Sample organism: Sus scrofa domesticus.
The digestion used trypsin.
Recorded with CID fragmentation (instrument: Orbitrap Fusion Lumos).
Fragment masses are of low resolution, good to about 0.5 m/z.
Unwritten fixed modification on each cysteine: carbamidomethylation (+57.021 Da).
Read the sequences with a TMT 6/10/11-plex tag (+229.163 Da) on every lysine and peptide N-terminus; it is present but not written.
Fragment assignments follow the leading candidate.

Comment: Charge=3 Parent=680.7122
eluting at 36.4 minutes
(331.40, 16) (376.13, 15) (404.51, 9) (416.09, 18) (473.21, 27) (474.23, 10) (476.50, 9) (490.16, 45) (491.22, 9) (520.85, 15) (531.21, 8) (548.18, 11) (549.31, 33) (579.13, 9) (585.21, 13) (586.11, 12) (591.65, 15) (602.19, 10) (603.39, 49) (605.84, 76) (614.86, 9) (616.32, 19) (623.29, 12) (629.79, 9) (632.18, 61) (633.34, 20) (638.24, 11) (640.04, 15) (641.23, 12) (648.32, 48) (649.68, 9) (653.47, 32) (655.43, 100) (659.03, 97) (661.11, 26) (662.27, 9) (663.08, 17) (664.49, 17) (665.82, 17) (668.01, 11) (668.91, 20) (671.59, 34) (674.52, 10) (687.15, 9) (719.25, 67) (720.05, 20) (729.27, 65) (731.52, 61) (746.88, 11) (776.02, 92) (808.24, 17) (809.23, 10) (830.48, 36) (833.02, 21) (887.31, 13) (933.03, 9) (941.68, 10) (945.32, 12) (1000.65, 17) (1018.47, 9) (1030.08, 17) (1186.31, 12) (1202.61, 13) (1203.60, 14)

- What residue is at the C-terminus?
  Lysine, written K.

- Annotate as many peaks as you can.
    376.13 y1
  490.16 y2
  603.39 y3
  731.52 y4
  830.48 y5
  1000.65 y7
  520.85 b9(2+)
  549.31 b10(2+)
  605.84 b11(2+)
  655.43 b12(2+)
  719.25 b13(2+)
  776.02 b14(2+)
  491.22 y2 M+1

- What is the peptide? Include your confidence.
  EAGNHSSGAGLVQINK
Match confidence: 0.99

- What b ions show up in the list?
  b9, b10, b11, b12, b13 and b14.

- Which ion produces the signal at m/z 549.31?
  The ion at m/z 549.31 is b10(2+), corresponding to the first 10 residues (EAGNHSSGAG), charge 2+.

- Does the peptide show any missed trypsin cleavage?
  Count: 0.